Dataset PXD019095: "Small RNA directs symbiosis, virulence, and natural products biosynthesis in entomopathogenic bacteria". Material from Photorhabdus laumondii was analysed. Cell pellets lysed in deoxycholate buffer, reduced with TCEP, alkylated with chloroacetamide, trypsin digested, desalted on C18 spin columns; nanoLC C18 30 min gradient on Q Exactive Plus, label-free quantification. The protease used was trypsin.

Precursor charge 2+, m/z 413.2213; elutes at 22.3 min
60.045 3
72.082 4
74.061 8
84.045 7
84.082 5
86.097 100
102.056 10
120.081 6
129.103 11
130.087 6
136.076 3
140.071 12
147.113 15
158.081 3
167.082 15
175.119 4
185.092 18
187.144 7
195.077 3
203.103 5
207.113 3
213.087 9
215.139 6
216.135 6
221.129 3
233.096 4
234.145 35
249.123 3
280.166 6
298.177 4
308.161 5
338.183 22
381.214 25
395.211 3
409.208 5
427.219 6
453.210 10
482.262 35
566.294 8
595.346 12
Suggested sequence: ETLTFSK - very high
Modified residues: none
Molecular formula: C37H60N8O13
Theoretical neutral mass: 824.4280 Da
Mass error: +0.1 ppm
Explained intensity: 72%
Bonds covered: 5 of 6
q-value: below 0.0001
Species: Photorhabdus laumondii
Stretches of unproven order: E1-T2
Identified fragments: imm(S) at 60.05, imm(T) at 74.06, imm(E-H2O) at 84.05, imm(K-NH3) at 84.08, imm(L/I) at 86.10, a1+ at 102.06, imm(F) at 120.08, y1-H2O+ at 129.10, y1-NH3+ at 130.09, y1+ at 147.11, internal TL-CO at 187.14, a2+ at 203.10, b2-H2O+ at 213.09, internal TL at 215.14, y2-H2O+ at 216.14, internal TF-CO at 221.13, y2+ at 234.15, internal TF at 249.12, y5++ at 298.18, y3+ at 381.21, b4-H2O+ at 427.22, y4+ at 482.26, y5+ at 595.35